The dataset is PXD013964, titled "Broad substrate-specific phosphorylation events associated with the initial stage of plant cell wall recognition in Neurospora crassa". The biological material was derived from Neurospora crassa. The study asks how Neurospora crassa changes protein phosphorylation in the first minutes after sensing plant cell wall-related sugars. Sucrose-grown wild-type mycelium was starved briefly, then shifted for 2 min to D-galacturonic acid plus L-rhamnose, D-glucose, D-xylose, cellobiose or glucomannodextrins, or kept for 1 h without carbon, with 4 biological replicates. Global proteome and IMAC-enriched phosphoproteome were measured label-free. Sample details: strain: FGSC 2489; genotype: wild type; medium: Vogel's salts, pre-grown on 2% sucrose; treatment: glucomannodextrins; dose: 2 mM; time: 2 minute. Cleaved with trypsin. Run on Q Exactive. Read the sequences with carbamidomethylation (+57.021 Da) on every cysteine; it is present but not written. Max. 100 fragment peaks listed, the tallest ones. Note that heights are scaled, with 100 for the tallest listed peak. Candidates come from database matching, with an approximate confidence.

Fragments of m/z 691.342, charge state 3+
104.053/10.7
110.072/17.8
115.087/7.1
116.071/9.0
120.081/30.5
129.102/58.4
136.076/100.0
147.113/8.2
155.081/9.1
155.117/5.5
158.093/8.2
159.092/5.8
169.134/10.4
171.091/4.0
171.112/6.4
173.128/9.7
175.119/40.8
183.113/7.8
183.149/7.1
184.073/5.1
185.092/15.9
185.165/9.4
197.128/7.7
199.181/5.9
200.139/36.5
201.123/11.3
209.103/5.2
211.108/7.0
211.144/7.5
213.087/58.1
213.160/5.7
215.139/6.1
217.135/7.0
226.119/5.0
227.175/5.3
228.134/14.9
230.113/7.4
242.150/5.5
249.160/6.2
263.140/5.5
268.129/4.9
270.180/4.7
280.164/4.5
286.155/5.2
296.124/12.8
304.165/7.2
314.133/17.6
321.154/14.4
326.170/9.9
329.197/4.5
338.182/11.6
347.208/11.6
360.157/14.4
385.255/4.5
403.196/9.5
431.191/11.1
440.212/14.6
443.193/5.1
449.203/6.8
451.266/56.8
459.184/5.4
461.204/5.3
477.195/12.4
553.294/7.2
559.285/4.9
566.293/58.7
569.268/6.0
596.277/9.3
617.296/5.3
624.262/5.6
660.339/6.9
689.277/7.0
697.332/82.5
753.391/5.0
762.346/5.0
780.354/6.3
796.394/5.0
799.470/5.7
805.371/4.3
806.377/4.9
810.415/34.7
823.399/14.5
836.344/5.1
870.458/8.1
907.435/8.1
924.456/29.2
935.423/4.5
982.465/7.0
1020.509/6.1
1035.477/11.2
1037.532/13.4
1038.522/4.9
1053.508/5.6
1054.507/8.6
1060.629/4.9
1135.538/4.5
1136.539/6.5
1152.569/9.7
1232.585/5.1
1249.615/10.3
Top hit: AKFPDTYPDLNLMDLYR
Confidence: 0.99
Other contenders: -
Theoretical neutral mass: 2071.0085 Da
Explained intensity: 65%
Bonds covered: 14 of 16
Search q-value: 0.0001
Protein match: arginine--tRNA ligase (NCU08195, Q7S3P2)
Species: Neurospora crassa
Order not shown by the fragments: A1-K2, P4-D5
Peak assignments: 136.076 imm. Y, 697.332 y5, 566.293 y4, 213.087 internal PD, 451.266 y3, 175.119 y1, 200.139 b2, 810.415 y6, 120.081 imm. F, 924.456 y7, 314.133 internal PDT, 185.092 internal PD-CO, 228.134 internal LN, 440.212 internal PDLN, 823.399 b7, 360.157 internal FPD, 321.154 y2-NH3, 1037.532 y8, 296.124 internal PDT-H2O, 477.195 internal PDTY, 338.182 y2, 347.208 b3, 1035.477 b9, 104.053 imm. M, 1249.615 y10, 326.170 internal PDL, 1152.569 y9, 403.196 b7-H2O²⁺, 158.093 y1-NH3, 907.435 y7-NH3, 183.113 b2-NH3, 553.294 internal PDLNL, 689.277 internal PDTYPD, 660.339 b6, 1020.509 y8-NH3, 461.204 internal FPDT, 1232.585 y10-NH3, 559.285 b5, 806.377 b7-NH3, 1135.538 y9-NH3, 329.197 b3-H2O